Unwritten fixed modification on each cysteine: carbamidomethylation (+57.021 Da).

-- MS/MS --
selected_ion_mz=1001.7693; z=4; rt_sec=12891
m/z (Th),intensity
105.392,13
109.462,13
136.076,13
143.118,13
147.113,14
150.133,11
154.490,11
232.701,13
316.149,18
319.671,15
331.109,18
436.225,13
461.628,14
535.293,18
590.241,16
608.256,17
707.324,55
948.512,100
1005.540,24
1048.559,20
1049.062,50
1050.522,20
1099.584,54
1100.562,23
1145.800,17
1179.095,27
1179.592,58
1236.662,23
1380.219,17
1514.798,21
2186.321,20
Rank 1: SDLYEVIQSTLDGLLCTSLPVWLENHTALTVVMASK
Assignment confidence: very likely
Formula: C178H287N43O57S2 | Monoisotopic mass: 4003.0322 Da | Intensity explained: 55% | Cleavages seen: 9 of 35 | Neutral mass: 4003.048 Da
Peak labels: imm(Y) at 136.08, y_1 at 147.11, b_3 at 316.15, y_4 at 436.23, y_5 at 535.29, b_5-H2O at 590.24, b_5 at 608.26, b_6 at 707.32, y_17^2+ at 948.51, y_19^2+ at 1048.56, y_19^2+ 13C at 1049.06, y_21^2+ at 1179.10, y_21^2+ 13C at 1179.59

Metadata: The sample originates from Homo sapiens. Conditions of this sample: method: Q Exactive, LC-MS/MS. The digest was prepared with trypsin. Ions fragmented via HCD.